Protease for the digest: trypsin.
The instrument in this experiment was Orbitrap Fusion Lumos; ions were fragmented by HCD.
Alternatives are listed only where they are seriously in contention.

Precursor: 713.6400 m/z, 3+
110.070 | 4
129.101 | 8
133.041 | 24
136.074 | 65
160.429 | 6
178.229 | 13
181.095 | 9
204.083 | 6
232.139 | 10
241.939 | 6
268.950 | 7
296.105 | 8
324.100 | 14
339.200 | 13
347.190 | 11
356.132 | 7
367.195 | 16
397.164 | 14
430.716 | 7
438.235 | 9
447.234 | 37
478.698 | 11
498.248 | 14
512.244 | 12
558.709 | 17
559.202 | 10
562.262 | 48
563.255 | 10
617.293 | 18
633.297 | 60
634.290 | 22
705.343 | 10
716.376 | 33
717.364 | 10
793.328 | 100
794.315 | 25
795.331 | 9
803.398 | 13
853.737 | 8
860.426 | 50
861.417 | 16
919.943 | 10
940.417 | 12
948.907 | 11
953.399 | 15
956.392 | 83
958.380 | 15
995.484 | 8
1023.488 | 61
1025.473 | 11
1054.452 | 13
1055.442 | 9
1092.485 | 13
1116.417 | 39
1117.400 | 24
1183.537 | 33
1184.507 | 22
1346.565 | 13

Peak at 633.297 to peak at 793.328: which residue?
The separation is 160.031, consistent with cysteine (C) with carbamidomethylation at residue mass 160.031.

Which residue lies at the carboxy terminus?
The residue is arginine (R).

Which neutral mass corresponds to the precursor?
Computed: 2137.898 Da. Method: (m/z − 1.00728) × 3.

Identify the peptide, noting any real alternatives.
SRFPEVSGYC(+57.02)YC(+57.02)ADSQGR
How sure: 0.99

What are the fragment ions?
232.139: y2
447.234: y4
562.262: y5
633.297: y6
793.328: y7
397.164: y7(2+)
956.392: y8
478.698: y8(2+)
1116.417: y9
558.709: y9(2+)
617.293: b5
716.376: b6
803.398: b7
860.426: b8
430.716: b8(2+)
1023.488: b9
512.244: b9(2+)
1183.537: b10
1346.565: b11
296.105: YC(+57.02)-CO internal
324.100: YC(+57.02) internal
133.041: immonium C(cam)
136.074: immonium Y

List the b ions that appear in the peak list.
b5, b6, b7, b8, b9, b10 and b11.

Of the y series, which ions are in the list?
y2, y4, y5, y6, y7, y8 and y9.